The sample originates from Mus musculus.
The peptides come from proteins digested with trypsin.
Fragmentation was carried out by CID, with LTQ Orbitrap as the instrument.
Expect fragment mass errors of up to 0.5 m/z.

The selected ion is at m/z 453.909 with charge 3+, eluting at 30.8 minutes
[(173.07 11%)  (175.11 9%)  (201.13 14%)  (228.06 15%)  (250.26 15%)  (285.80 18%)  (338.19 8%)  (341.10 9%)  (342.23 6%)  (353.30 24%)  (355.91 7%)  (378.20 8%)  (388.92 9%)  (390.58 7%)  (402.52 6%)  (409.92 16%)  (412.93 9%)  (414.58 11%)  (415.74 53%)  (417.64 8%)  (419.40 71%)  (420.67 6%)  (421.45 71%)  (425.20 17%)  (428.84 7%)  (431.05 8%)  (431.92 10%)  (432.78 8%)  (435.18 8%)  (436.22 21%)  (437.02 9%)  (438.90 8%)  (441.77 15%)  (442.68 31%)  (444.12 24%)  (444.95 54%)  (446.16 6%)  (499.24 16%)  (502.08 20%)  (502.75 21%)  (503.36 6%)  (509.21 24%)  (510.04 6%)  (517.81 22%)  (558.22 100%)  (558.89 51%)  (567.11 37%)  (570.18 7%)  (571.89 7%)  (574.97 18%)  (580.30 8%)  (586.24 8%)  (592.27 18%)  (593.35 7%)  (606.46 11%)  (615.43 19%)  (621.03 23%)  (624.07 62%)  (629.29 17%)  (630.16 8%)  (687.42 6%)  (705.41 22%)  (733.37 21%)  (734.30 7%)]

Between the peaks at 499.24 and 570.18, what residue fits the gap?
The residue matching the gap of 70.94 is alanine (A), residue mass 71.04.

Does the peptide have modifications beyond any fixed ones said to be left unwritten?
Yes; phosphorylation on S4.

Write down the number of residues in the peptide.
Residues: 12.

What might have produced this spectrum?
LNQS(ph)PGLAPVKR, probability 0.99

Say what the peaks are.
y1+ at 175.11 | y4+ at 499.24 | y5+ at 570.18 | y5++ at 285.80 | y8++ at 419.40 | y9++ at 502.75 | y10++ at 567.11 | y11++ at 624.07 | b2+ at 228.06 | y11-H3PO4++ at 574.97 | b3-H2O+ at 338.19 | b4-H3PO4+ at 425.20 | precursor-H3PO4+++ at 421.45

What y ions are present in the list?
y1, y4, y5, y8, y9, y10 and y11.

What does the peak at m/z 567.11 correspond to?
Peak at m/z 567.11, assigned y10++: the last 10 residues (QSPGLAPVKR), charge 2+.

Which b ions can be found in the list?
b2.

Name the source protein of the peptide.
Activity-dependent neuroprotector homeobox protein (Adnp, Q9Z103), residues 705 to 716.